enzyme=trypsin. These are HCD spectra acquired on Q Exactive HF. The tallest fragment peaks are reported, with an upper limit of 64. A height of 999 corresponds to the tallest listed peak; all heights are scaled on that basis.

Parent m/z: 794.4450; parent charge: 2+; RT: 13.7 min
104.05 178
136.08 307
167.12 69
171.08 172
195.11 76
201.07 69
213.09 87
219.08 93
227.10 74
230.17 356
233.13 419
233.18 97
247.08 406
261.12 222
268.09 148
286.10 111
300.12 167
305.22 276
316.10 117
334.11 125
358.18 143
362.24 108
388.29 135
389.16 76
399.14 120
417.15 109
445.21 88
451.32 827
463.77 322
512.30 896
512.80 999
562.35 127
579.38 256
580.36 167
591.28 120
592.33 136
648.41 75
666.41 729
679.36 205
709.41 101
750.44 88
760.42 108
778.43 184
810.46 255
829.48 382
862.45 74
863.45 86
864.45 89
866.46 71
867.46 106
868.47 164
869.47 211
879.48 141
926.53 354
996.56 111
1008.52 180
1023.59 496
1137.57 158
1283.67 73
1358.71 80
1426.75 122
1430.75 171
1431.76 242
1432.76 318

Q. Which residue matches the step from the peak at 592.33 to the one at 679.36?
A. Here the gap is 87.03, a match for serine (S) with its residue mass of 87.03.

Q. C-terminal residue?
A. Lysine, K.

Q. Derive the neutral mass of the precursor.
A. That works out to 1586.875 Da: (m/z − 1.00728) × 2.

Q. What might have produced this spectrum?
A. (tmtpro)-GTESVTEEK(tmtpro) (99%)

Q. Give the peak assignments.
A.
451.32 → y1
305.22 → tag ion
810.46 → y4
679.36 → b4
778.43 → b5
1008.52 → b7
580.36 → y2
1137.57 → b8
879.48 → b6
592.33 → b3
562.35 → y2-H2O
996.56 → y6
760.42 → b5-H2O
362.24 → b1
709.41 → y3
750.44 → a5

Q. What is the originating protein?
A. Signal transducer and transcription activator 6 (Stat6, P52633), residues 375 to 383.

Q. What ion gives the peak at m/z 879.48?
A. The peak at m/z 879.48 comes from b6, that is, the first 6 residues (GTESVT), charge 1+.

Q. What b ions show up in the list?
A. b1, b3, b4, b5, b6, b7 and b8.

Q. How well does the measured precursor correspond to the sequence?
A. The calculated m/z comes out at 794.4397, for an error of +6.7 ppm.